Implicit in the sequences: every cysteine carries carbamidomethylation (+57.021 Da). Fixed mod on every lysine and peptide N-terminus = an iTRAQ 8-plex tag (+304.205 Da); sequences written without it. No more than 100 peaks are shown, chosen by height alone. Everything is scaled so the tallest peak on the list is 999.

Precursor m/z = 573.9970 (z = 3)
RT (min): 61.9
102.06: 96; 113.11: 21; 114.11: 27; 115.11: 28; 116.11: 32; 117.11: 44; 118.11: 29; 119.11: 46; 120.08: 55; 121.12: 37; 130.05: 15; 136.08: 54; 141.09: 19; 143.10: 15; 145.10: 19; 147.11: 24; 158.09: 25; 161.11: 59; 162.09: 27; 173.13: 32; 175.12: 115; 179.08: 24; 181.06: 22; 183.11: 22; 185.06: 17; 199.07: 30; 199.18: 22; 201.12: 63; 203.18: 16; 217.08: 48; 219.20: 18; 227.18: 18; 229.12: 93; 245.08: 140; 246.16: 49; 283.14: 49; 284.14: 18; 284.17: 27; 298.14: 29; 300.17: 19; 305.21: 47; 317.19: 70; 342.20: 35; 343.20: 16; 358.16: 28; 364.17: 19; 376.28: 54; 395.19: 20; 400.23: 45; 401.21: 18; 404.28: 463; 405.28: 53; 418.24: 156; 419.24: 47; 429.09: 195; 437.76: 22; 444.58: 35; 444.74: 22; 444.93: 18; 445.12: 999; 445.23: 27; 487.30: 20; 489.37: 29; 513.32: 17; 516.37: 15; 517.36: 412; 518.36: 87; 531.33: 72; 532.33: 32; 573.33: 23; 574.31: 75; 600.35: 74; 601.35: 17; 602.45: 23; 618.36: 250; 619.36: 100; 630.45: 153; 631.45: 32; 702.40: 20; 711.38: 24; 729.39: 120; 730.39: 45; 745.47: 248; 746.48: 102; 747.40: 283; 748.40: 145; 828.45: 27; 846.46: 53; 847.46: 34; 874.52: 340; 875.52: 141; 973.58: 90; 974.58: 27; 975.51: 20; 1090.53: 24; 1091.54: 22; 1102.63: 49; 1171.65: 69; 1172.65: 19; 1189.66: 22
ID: VLIDEVESLTAAR (99%)
Modifications: only the fixed ones
Monoisotopic mass: 1718.9721 Da
Precursor error: -1.7 ppm
Matched intensity: 72%
Protein match: Pachytene checkpoint protein 2 homolog (Trip13, Q5XHZ9)
Neutral mass: 1718.969 Da
Cleavage: one end was not made by the enzyme
Order not fixed by the main ion series: none
Matched peaks: 102.06 -> imm. E | 113.11 -> reporter | 114.11 -> reporter | 115.11 -> reporter | 116.11 -> reporter | 117.11 -> reporter | 118.11 -> reporter | 119.11 -> reporter | 121.12 -> reporter | 158.09 -> y1-NH3 | 173.13 -> int(SL-CO) | 175.12 -> y1 | 183.11 -> int(SL-H2O) | 199.07 -> int(ES-H2O) | 199.18 -> int(LI-CO) | 201.12 -> int(SL) | 217.08 -> int(ES) | 227.18 -> int(LI) | 229.12 -> int(ID) | 245.08 -> int(DE) | 246.16 -> y2 | 300.17 -> y3-NH3 | 305.21 -> whole tag | 317.19 -> y3 | 342.20 -> int(LID) | 343.20 -> int(LID) M+1 | 358.16 -> int(IDE) | 376.28 -> a1 | 400.23 -> y4-H2O | 401.21 -> y4-NH3 | 404.28 -> b1 | 405.28 -> b1 M+1 | 418.24 -> y4 | 419.24 -> y4 M+1 | 489.37 -> a2 | 513.32 -> y5-H2O | 517.36 -> b2 | 518.36 -> b2 M+1 | 531.33 -> y5 | 532.33 -> y5 M+1 | 600.35 -> y6-H2O | 601.35 -> y6-H2O M+1 | 602.45 -> a3 | 618.36 -> y6 | 619.36 -> y6 M+1 | 630.45 -> b3 | 631.45 -> b3 M+1 | 729.39 -> y7-H2O | 730.39 -> y7-H2O M+1 | 745.47 -> b4 | 746.48 -> b4 M+1 | 747.40 -> y7 | 748.40 -> y7 M+1 | 828.45 -> y8-H2O | 846.46 -> y8 | 847.46 -> y8 M+1 | 874.52 -> b5 | 875.52 -> b5 M+1 | 973.58 -> b6 | 974.58 -> b6 M+1 | 975.51 -> y9 | 1090.53 -> y10 | 1091.54 -> y10 M+1 | 1102.63 -> b7 | 1171.65 -> b8-H2O | 1172.65 -> b8-H2O M+1 | 1189.66 -> b8

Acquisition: The sample was taken from Rattus rattus. Conditions of this sample: material: INS-1E insulinoma cells; strain: INS-1E. Peptides were produced with trypsin as the protease. The instrument in this experiment was LTQ Orbitrap Velos; ions were fragmented by HCD.